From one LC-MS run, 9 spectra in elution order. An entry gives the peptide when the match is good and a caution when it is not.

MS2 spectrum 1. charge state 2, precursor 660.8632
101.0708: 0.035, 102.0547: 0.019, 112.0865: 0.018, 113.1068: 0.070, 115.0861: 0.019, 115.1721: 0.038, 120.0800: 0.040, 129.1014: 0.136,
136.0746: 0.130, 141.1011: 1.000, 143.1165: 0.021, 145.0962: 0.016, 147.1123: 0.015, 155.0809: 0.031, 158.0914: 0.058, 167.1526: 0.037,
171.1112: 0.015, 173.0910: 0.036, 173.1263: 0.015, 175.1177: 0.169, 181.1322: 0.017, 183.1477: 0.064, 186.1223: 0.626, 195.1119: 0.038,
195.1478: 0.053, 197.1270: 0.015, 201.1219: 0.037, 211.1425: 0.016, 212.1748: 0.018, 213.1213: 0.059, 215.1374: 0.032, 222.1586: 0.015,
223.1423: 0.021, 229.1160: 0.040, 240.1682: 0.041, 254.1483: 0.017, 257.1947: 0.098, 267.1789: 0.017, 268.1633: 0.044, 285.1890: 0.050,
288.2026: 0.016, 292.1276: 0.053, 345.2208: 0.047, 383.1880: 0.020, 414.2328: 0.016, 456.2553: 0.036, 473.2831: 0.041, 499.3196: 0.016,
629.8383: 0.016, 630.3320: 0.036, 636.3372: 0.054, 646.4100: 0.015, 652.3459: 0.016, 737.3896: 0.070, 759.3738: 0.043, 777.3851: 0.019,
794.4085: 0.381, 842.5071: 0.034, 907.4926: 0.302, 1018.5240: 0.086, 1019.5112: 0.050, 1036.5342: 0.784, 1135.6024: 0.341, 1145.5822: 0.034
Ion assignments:
y9: 1036.5342
b1: 186.1223
y7: 794.4085
y10: 1135.6024
y8: 907.4926
y1: 175.1177
imm Y: 136.0746
a2: 257.1947
y9-H2O: 1018.5240
y6: 737.3896
y1-NH3: 158.0914
y5: 636.3372
internal-YQ: 292.1276
b2: 285.1890
y9-NH3: 1019.5112
y3: 345.2208
b2-NH3: 268.1633
y4: 473.2831
internal-VE: 229.1160
internal-VE-CO: 201.1219
y4-NH3: 456.2553
imm Q: 101.0708
internal-IG-CO: 143.1165
imm E: 102.0547
y7-NH3: 777.3851
imm R-NH3: 112.0865
b2-H2O: 267.1789
y2: 288.2026
b3: 414.2328
prec-NH3++: 652.3459
internal-IG: 171.1112
Sequence: [Carbamidomethyl]-KVEIGTYQGLR
Confidence in the match: low
Not ruled out: K[Carbamidomethyl]VEIGTYQGLR [very low]
The fragments leave the site open.

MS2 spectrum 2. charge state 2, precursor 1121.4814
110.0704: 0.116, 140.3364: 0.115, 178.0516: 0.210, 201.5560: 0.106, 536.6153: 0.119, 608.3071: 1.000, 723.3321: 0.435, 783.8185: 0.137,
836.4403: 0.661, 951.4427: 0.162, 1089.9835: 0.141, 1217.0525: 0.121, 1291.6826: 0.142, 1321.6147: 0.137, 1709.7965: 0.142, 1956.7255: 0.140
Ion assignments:
y6: 608.3071
y7: 723.3321
y9: 951.4427
y13: 1321.6147
imm H: 110.0704
Sequence: M[Oxidation]ENETHYAEAVIDN[Deamidated]GAFGTR
Confidence in the match: low

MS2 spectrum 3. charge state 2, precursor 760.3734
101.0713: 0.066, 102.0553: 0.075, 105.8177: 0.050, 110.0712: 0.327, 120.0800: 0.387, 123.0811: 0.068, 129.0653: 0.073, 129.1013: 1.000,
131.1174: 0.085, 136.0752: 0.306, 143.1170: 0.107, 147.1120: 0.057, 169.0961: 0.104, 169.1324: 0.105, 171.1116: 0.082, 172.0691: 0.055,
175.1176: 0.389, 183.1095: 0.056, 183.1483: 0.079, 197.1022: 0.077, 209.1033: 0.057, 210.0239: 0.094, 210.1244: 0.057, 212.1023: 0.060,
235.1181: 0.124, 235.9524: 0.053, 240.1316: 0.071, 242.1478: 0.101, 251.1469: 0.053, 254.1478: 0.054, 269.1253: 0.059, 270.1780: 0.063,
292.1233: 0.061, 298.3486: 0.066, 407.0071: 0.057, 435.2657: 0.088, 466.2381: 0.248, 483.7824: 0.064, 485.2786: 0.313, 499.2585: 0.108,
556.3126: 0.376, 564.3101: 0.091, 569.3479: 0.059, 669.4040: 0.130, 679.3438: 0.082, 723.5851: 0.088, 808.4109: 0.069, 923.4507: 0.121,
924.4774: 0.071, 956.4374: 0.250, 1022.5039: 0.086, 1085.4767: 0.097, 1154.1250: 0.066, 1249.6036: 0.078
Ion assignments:
y1: 175.1176
imm F: 120.0800
b8: 956.4374
b4: 499.2585
b9: 1085.4767
y4: 564.3101
y3: 435.2657
y10: 1249.6036
imm E: 102.0553
Sequence: [Carbamidomethyl]-GRLDNVEDELFR
Confidence in the match: low
Not ruled out: GRLD[Carbamidomethyl]NVEDELFR [very low]
The fragments leave the site open.

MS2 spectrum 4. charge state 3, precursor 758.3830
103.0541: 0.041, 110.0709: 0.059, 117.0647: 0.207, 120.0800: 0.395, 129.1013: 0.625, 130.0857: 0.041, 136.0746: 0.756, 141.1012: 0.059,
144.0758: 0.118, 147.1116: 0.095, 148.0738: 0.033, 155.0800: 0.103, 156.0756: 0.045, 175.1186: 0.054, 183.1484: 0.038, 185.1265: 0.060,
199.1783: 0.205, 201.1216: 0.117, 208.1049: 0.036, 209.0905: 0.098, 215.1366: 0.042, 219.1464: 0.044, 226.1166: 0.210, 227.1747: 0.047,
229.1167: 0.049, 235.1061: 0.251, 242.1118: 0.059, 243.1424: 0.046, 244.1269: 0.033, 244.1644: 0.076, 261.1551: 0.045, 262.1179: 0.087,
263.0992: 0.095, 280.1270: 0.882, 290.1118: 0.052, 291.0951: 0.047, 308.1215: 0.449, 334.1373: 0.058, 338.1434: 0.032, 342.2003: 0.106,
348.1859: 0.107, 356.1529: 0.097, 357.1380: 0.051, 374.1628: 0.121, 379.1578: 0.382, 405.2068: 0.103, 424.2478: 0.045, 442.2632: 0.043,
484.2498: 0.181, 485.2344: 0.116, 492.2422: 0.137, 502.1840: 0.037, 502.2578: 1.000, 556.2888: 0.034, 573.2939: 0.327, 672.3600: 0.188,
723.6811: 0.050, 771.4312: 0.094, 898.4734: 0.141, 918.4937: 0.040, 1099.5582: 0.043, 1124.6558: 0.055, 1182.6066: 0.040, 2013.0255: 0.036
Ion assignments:
y5: 502.2578
a2: 280.1270
imm Y: 136.0746
y1-H2O: 129.1013
b2: 308.1215
imm F: 120.0800
b3: 379.1578
y6: 573.2939
internal-YA: 235.1061
internal-APG: 226.1166
a1: 117.0647
internal-LL-CO: 199.1783
y7: 672.3600
y5-H2O: 484.2498
b4: 492.2422
internal-LD-CO: 201.1216
y5-NH3: 485.2344
y3: 348.1859
internal-LLD: 342.2003
internal-PG: 155.0800
y4: 405.2068
internal-PGSN: 356.1529
y1: 147.1116
y8: 771.4312
internal-AL: 185.1265
internal-PGS: 242.1118
b2-H2O: 290.1118
internal-LD: 229.1167
internal-LL: 227.1747
y2-H2O: 243.1424
y2: 261.1551
y1-NH3: 130.0857
y9: 918.4937
y11: 1182.6066
y2-NH3: 244.1269
Sequence: [Carbamidomethyl]-SYALLDENKYTFVVAPGSNK
Confidence in the match: medium

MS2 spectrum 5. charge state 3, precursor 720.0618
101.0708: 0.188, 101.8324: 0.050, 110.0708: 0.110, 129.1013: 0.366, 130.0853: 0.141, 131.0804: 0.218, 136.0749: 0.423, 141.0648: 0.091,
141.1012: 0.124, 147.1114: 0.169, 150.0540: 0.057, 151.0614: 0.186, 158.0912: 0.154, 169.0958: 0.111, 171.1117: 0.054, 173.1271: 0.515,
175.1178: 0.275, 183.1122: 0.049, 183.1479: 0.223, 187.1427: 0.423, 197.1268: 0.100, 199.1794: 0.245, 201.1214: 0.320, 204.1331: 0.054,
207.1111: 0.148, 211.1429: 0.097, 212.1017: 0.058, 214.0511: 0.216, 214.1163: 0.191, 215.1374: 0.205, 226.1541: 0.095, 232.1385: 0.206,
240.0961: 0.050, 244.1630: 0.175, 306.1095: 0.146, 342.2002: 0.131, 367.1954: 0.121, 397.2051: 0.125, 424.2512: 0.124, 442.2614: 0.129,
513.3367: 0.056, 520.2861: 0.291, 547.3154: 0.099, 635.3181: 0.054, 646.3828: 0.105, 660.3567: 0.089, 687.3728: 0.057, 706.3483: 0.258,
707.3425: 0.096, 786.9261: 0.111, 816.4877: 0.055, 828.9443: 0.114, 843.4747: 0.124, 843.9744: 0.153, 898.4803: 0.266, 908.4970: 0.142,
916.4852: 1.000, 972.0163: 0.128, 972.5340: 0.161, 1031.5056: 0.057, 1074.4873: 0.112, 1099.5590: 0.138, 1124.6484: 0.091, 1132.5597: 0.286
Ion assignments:
a2: 187.1427
y1: 175.1178
b2: 215.1374
imm Q: 101.0708
y1-NH3: 158.0912
y16++ isotope: 843.9744
y11-H2O: 1099.5590
y18++: 972.0163
y16++: 843.4747
y15++: 786.9261
y6: 646.3828
b2-H2O: 197.1268
y5: 547.3154
y8: 816.4877
Sequence: TLQELSLVRGEDGIVTATVR as its M+1 isotope
Confidence in the match: fairly high

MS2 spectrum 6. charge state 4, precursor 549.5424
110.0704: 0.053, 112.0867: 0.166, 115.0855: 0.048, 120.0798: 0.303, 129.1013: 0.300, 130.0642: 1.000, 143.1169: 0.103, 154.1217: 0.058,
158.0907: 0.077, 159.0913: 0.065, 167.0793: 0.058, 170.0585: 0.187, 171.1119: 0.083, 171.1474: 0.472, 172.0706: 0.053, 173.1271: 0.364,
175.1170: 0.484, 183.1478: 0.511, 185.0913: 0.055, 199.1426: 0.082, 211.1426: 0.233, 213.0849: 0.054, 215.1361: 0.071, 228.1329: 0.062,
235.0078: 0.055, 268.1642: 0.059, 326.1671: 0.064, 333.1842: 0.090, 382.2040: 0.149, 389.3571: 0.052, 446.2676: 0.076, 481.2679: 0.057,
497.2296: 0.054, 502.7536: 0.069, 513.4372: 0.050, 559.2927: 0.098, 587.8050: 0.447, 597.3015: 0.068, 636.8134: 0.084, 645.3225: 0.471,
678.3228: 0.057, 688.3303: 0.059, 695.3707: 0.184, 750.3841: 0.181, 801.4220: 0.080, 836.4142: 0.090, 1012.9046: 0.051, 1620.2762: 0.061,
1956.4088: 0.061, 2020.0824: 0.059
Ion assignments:
y1: 175.1170
a2: 171.1474
y12++: 645.3225
y11++: 587.8050
b7: 695.3707
y14++: 750.3841
imm R-NH3: 112.0867
internal-PLGN: 382.2040
y10++: 559.2927
y12-NH3++: 636.8134
b2: 199.1426
y7-NH3: 801.4220
y1-NH3: 158.0907
y9++: 502.7536
y4+++: 159.0913
internal-DPL: 326.1671
internal-GLG: 228.1329
y6-NH3: 688.3303
internal-PLG: 268.1642
Sequence: VVDPLGNPIDGLGEIETSGRR as its M+1 isotope
Confidence in the match: fairly high

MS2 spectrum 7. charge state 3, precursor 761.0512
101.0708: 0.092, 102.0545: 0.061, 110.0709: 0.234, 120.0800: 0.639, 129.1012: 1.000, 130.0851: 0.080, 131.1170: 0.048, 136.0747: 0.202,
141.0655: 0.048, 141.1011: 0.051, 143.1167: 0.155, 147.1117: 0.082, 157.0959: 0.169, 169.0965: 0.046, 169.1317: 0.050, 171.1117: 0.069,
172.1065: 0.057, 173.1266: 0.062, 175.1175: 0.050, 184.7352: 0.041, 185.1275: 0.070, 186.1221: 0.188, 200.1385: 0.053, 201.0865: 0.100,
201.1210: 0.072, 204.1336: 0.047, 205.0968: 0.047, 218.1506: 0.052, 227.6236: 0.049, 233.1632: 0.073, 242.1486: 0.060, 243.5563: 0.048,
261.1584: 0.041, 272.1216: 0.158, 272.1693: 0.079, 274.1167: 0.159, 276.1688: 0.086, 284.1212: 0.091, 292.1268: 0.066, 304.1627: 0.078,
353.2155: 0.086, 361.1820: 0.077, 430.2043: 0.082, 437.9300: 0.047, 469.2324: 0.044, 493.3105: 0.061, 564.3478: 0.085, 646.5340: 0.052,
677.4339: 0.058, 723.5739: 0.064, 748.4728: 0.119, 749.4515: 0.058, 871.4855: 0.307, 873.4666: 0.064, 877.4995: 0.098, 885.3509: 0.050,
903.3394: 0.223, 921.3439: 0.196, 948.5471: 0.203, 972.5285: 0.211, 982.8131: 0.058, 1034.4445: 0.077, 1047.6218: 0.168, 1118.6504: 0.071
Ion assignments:
y1-H2O: 129.1012
imm F: 120.0800
b9-H2O: 903.3394
y9: 948.5471
b9: 921.3439
y10: 1047.6218
internal-AEA: 272.1216
y7: 748.4728
y8: 877.4995
imm Q: 101.0708
y5: 564.3478
y1: 147.1117
y1-NH3: 130.0851
b10: 1034.4445
y11: 1118.6504
a1: 102.0545
y4: 493.3105
internal-AVA: 242.1486
y6: 677.4339
Sequence: EGGKMSDDTLQAVAEAIAAFKK as its M+1 isotope
Confidence in the match: high

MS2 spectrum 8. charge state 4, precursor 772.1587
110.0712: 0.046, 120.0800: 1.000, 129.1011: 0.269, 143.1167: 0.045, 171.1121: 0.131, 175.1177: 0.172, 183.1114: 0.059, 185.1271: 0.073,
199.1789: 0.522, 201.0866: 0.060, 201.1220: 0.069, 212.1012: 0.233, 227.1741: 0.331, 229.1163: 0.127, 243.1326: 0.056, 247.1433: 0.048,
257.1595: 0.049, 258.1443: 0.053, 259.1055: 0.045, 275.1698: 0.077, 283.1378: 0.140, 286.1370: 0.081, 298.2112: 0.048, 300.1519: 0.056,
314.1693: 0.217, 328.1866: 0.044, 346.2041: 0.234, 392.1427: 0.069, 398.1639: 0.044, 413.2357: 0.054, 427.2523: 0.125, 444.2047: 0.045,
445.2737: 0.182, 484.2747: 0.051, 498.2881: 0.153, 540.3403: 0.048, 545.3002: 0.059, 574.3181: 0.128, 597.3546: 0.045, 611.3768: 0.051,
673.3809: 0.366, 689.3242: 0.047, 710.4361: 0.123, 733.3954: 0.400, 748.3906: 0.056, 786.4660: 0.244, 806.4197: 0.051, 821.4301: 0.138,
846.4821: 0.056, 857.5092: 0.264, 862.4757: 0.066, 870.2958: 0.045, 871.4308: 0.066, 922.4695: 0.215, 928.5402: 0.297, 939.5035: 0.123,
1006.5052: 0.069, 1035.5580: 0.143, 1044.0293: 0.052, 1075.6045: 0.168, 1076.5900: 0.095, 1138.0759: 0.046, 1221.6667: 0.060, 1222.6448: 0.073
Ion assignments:
imm F: 120.0800
a2: 199.1789
b2: 227.1741
internal-GGP: 212.1012
y9: 922.4695
internal-VFVV: 445.2737
y1: 175.1177
y10: 1035.5580
y8: 821.4301
internal-LGD: 286.1370
y17++: 871.4308
internal-EGI: 300.1519
y15++: 748.3906
internal-EGII: 413.2357
y20++: 1044.0293
imm H: 110.0712
Sequence: ILGDEGIISVFVVMDSSTGKITGGPHVQAR as its M+2 isotope
Confidence in the match: fairly high

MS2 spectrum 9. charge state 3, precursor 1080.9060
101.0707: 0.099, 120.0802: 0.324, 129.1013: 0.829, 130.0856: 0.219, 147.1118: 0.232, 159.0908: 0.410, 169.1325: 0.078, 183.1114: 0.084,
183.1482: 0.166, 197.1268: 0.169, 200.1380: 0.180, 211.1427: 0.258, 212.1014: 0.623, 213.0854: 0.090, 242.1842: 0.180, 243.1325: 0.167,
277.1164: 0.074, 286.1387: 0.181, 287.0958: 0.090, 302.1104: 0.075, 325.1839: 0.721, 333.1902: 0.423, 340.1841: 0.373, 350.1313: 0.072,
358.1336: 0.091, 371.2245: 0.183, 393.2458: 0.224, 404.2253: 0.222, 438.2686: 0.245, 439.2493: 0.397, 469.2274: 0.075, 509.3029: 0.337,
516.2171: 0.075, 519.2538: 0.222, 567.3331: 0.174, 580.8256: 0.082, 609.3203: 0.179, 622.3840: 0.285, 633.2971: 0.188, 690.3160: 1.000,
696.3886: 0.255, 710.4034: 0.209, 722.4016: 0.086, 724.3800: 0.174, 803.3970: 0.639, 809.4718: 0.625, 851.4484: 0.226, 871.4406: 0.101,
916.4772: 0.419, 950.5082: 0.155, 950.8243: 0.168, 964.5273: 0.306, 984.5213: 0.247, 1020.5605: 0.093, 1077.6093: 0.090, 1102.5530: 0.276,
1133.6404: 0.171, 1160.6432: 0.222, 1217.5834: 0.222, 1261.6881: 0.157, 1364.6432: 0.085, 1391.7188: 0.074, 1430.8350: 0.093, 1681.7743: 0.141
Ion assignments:
y6: 690.3160
y1-H2O: 129.1013
internal-PNL: 325.1839
y7: 803.3970
b7: 809.4718
internal-PN: 212.1014
y2: 333.1902
y8: 916.4772
imm W: 159.0908
internal-PLEV: 439.2493
internal-EPL: 340.1841
internal-PNLLA: 509.3029
imm F: 120.0802
internal-PNLLAL: 622.3840
y9: 1102.5530
internal-PL: 211.1427
internal-PNLL: 438.2686
y1: 147.1118
y3: 404.2253
y4: 519.2538
y10: 1217.5834
y1-NH3: 130.0856
b6: 710.4034
y5: 633.2971
b3: 371.2245
b2: 242.1842
b10++: 567.3331
b10: 1133.6404
internal-VP: 197.1268
internal-LE: 243.1325
internal-PL-CO: 183.1482
y14: 1681.7743
imm Q: 101.0707
b9: 1020.5605
b13: 1430.8350
internal-GNDA: 358.1336
internal-GND: 287.0958
y11: 1364.6432
internal-VP-CO: 169.1325
internal-DW: 302.1104
internal-EPLE: 469.2274
internal-SFD: 350.1313
Sequence: IKEPLEVPNLLALQTESFDWLLGNDAWK as its M+1 isotope
Confidence in the match: fairly high

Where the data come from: Sample organism: Streptomyces coelicolor A3(2). YEME cultures treated with 0.25 µg/ml tetracycline for 2 h; 70S ribosomes purified by sucrose gradient, urea denatured, reduced, alkylated, trypsin digested, C18 cleaned; nanoLC C18 100 min gradient, Q Exactive HCD, label-free quantification in MaxQuant. Sample details: strain: A3(2); material: 70S ribosome fraction; genotype: wild type; treatment: untreated. Protease: trypsin. Setup: Q Exactive, HCD.